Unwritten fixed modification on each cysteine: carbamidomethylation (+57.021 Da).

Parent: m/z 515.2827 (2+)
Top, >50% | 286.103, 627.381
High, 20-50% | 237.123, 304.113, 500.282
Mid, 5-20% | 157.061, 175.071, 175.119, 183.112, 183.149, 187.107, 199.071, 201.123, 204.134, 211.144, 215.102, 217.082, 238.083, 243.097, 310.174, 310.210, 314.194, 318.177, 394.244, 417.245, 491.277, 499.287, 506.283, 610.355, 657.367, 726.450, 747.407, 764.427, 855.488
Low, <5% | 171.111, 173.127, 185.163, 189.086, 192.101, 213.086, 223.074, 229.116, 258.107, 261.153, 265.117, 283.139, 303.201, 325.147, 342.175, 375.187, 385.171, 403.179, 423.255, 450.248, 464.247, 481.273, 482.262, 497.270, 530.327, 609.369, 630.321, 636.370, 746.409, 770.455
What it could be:
1. SSEVPLVGNK, 0.99
Modified residues: none | Chemical formula: C44H76N12O16 | Calculated mass: 1028.5502 Da | Precursor error: +0.6 ppm | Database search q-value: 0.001 | Observed mass: 1028.551 Da | Termini: one end was not made by the enzyme
Fragment ions:
- y6, 627.381
- b3-H2O, 286.103
- b3, 304.113
- y4, 417.245
- b2-H2O, 157.061
- y3, 318.177
- y7, 726.450
- b2, 175.071
- y8, 855.488
- PL internal, 211.144
- PL-CO internal, 183.149
- EV-CO internal, 201.123
- y6++, 314.194
- SE-H2O internal, 199.071
- y6-NH3, 610.355
- VPL internal, 310.210
- SE internal, 217.082
- y5, 530.327
- EV internal, 229.116
- b4, 403.179
- y2, 261.153
- PLVGN internal, 481.273
- SE-CO internal, 189.086
- a4, 375.187
- b4-H2O, 385.171

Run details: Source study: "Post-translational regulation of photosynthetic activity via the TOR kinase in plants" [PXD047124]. Material from Nicotiana benthamiana was analysed. Sample details: material: leaf; treatment: biotin labelling; time: 30 min; extract: streptavidin enrichment of biotinylated proteins. Proteins were proteolysed with trypsin. Run on Q Exactive, fragmented with HCD.